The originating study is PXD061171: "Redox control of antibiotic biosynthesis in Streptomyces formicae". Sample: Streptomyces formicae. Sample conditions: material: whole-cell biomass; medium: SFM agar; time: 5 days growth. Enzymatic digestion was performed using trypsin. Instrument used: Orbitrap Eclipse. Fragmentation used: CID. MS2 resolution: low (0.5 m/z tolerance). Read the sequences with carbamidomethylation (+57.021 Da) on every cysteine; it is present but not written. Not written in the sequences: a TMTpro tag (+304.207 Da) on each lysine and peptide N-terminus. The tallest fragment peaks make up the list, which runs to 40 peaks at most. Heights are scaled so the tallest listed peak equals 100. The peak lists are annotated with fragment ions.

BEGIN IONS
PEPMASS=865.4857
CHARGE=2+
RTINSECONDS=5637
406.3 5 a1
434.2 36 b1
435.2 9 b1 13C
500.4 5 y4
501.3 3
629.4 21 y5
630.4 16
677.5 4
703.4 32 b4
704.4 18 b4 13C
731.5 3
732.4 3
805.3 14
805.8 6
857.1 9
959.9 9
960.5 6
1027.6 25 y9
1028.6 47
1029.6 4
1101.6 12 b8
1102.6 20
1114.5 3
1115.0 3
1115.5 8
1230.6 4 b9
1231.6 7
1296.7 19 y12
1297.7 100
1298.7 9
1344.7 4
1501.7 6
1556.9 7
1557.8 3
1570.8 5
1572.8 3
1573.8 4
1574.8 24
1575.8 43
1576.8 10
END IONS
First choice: EPGDGLLDELIVR - good, 90%
Modified residues: only the fixed ones; Molecular formula: C70[13C]7H129N17[15N]2O25; Error: -0.8 ppm; Intensity explained: 32%; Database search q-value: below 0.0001; Protein: Putative cytochrome P450 (KY5_6369c, A0A291QIN3)